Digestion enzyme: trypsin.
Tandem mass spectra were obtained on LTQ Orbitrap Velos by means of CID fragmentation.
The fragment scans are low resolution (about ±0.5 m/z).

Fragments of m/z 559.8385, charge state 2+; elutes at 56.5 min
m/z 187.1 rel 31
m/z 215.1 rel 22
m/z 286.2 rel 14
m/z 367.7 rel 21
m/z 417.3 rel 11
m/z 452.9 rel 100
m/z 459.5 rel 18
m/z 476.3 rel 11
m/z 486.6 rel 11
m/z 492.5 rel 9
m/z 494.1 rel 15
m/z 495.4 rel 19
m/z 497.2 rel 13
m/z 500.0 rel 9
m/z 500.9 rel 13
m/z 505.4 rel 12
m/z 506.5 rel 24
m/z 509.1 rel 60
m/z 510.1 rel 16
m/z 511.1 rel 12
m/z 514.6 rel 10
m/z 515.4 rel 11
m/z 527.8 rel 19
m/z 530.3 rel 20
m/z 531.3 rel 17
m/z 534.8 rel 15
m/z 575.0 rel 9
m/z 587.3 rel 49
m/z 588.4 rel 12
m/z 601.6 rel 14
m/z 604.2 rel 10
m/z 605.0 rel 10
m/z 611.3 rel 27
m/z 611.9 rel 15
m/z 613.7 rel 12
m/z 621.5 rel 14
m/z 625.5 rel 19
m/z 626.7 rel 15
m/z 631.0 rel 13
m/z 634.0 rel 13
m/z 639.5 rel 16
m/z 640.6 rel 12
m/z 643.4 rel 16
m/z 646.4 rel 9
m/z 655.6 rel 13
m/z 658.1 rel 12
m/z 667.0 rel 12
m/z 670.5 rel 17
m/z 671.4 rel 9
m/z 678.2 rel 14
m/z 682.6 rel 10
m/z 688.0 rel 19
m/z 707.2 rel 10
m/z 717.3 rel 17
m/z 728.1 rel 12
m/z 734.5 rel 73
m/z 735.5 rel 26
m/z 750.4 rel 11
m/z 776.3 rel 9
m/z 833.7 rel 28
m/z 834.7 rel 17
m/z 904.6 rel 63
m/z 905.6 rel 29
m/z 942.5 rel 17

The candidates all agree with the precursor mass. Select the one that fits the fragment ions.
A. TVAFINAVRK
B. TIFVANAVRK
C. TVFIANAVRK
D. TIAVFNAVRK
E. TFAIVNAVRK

D
Ion matches (b and y): 6 for A, 9 for B, 7 for C, 13 for D and 5 for E.

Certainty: very high, 99%
Assignments: 187.1 -> a2, 215.1 -> b2, 286.2 -> b3, 417.3 -> y7^2, 452.9 -> y8^2, 509.1 -> y9^2, 587.3 -> y5, 588.4 -> y5 13C, 646.4 -> b6, 717.3 -> b7, 734.5 -> y6, 735.5 -> y6 13C, 833.7 -> y7, 834.7 -> y7 13C, 904.6 -> y8, 905.6 -> y8 13C